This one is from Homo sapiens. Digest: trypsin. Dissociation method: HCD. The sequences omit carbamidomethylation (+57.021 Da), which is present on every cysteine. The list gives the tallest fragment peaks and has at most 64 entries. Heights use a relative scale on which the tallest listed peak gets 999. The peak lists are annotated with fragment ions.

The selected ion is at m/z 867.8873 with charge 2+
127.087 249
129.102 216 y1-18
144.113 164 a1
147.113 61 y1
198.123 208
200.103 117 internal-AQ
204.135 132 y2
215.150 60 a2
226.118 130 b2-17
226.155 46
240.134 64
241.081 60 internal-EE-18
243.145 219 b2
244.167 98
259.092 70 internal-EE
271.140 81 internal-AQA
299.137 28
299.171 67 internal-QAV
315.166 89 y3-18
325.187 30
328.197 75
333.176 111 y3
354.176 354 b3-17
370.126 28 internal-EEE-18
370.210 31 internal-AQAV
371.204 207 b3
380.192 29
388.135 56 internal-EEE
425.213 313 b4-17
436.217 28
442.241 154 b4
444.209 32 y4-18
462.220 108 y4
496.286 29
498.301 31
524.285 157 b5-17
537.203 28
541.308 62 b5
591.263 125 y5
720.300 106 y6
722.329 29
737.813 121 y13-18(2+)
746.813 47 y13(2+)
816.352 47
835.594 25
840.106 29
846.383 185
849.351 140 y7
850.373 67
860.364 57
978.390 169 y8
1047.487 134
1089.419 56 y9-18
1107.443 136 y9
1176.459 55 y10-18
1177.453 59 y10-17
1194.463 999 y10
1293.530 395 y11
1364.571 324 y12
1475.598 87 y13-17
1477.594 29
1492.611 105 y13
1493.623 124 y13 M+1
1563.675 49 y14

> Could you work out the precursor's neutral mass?
Computed: 1733.760 Da. Method: (m/z − 1.00728) × 2.

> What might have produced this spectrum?
[Carbamyl]-KAQAVSEEEEEEEGK [0.98]

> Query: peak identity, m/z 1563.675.
That's y14 at m/z 1563.675, in other words the last 14 residues (AQAVSEEEEEEEGK), charge 1+.